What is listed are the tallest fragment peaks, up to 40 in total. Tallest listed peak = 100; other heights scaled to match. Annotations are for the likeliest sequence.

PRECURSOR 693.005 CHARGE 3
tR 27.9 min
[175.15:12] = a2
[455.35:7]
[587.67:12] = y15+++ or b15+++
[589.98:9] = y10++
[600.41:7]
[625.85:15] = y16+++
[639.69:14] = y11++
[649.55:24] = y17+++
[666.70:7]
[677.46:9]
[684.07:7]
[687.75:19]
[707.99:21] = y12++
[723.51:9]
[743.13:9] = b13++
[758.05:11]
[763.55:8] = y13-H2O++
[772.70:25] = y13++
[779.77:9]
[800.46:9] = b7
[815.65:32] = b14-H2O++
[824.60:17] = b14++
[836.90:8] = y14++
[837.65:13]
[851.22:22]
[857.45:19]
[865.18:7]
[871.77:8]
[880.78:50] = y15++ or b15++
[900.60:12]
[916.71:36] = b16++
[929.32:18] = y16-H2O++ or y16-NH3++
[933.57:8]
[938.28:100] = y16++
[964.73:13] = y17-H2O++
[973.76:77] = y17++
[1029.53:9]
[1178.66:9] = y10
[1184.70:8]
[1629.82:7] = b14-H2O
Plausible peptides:
  MADSEEHVTDRVNYLAVK - confident
PTMs: none; Elemental formula: C88H141N25O31S; Matched intensity: 73%; Cleavages seen: 10 of 17; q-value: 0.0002; Stretches of unproven order: D3-S4, T9-N13, L15-A16, V17-K18

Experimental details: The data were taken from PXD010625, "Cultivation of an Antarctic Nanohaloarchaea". Recorded for this sample: run type: fraction series; organism: Candidatus Nanohaloarchaeum antarcticus with Halorubrum lacusprofundi (enrichment co-culture); material: cells (whole cell protein extract); extract: SDS-PAGE gel slice, in-gel trypsin digest; fraction: gel slice 52-95 kDa. The digesting enzyme was trypsin. The peptides were measured on Orbitrap Fusion Lumos. MS2 resolution: low (0.5 m/z tolerance).